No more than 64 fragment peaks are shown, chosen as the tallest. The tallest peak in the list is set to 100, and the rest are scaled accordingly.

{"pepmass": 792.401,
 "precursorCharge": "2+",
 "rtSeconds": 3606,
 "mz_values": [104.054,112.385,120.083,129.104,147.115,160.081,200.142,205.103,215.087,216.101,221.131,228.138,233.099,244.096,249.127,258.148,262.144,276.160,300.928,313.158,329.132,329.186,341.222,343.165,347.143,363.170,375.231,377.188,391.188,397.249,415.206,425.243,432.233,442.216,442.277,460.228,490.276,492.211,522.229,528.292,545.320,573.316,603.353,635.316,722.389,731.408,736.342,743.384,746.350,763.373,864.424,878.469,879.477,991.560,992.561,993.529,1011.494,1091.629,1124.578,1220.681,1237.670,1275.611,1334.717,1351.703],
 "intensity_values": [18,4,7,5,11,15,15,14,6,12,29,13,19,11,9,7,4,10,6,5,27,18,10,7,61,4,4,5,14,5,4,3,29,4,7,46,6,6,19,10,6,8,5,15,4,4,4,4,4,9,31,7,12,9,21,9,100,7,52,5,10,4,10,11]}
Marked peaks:
1011.49 y8
347.14 b3
1124.58 y9
460.23 b4
864.42 y7
432.23 a4
329.13 b3-H2O
233.10 b2
522.23 y4
329.19 internal-TNL
104.05 immonium M
200.14 internal-NL-CO
635.32 y5
391.19 y3
205.10 a2
228.14 internal-NL
216.10 internal-TN
147.12 y1
1351.70 y11
1237.67 y10
276.16 y2
341.22 internal-NLI
763.37 y6
573.32 b5
120.08 immonium F
258.15 y2-H2O
215.09 b2-H2O
545.32 a5
377.19 internal-FTQ
129.10 y1-H2O
442.22 b4-H2O
746.35 y6-NH3
Ranked matches:
#1 MTNLIFTQLMDEK, 50%
#2 MTNLLFTQLMDEK, 50%
The I/L forms fit the peaks equally well.
Apparently also in the isolation window: TFNEVLFQEVLDK (2+), giving b2 249.13, y2 262.14, b3 363.17, y3 375.23, b4 492.21, y7 878.47, y8 991.56

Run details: Recorded for this sample: material: bacterial cells; medium: meat simulation medium; time: exponential growth phase. Proteins were proteolysed with trypsin. MS/MS on Q Exactive HF-X, fragmentation by HCD.